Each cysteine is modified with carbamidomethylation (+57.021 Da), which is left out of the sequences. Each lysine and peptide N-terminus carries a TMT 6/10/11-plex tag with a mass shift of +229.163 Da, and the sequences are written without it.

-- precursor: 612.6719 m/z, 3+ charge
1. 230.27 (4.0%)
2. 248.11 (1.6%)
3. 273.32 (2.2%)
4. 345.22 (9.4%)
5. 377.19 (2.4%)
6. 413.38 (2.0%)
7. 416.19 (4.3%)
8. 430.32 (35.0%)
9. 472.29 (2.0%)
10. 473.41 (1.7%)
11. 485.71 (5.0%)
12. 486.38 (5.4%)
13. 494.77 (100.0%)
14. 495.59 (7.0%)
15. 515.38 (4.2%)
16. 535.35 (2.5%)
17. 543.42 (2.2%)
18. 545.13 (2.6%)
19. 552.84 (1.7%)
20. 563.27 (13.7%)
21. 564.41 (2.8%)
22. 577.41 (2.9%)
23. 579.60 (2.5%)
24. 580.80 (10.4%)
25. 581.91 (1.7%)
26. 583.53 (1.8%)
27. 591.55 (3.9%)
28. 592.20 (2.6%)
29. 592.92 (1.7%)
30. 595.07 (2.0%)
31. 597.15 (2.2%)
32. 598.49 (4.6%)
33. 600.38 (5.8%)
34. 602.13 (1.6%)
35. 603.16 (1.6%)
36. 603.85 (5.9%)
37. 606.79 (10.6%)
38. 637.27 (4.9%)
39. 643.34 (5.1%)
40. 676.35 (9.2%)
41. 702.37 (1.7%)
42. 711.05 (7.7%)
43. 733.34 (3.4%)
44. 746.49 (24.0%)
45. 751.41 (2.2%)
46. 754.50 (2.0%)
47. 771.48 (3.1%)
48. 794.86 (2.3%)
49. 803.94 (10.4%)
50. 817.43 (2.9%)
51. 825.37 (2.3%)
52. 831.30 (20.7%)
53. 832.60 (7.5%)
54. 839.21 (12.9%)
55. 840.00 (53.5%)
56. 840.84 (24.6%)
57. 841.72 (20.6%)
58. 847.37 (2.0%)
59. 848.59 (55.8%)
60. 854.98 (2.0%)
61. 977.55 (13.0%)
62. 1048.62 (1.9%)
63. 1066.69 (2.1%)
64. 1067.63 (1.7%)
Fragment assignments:
430.32: y5^2
494.77: y6^2
580.80: y8^2
711.05: y10^2
746.49: y11^2
345.22: b1
416.19: b2
563.27: b3
676.35: b4
733.34: b5
848.59: b6
977.55: b7
1048.62: b8
831.30: b11^2
515.38: y2-17
771.48: y4-17
535.35: a3
606.79: precursor-18^3
564.41: b3+i
Possible sequences:
  DAFIGDEAQQKR [99%]
Molecular formula: C74[13C]8H132N20[15N]2O25; Precursor mass error: -0.2 ppm; Explained intensity: 58%; Source protein: Actin 2 (PAPYR_5869, A0ABQ8UGT6); Residues: 138-149; Organism: Paratrimastix pyriformis; Neutral mass: 1834.994 Da; Stretches of unproven order: Q9-K11

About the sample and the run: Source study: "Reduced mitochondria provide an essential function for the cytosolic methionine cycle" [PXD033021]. The biological material was derived from Paratrimastix pyriformis. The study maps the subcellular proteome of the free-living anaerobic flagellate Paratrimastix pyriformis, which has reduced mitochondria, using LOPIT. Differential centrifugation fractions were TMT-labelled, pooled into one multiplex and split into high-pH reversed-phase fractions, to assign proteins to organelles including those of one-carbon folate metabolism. The sample: material: cells; tmt channels: differential centrifugation subcellular fractions (LOPIT). The protease used was trypsin. Data were collected with CID fragmentation on Orbitrap Fusion. Fragment tolerance: 0.5 m/z.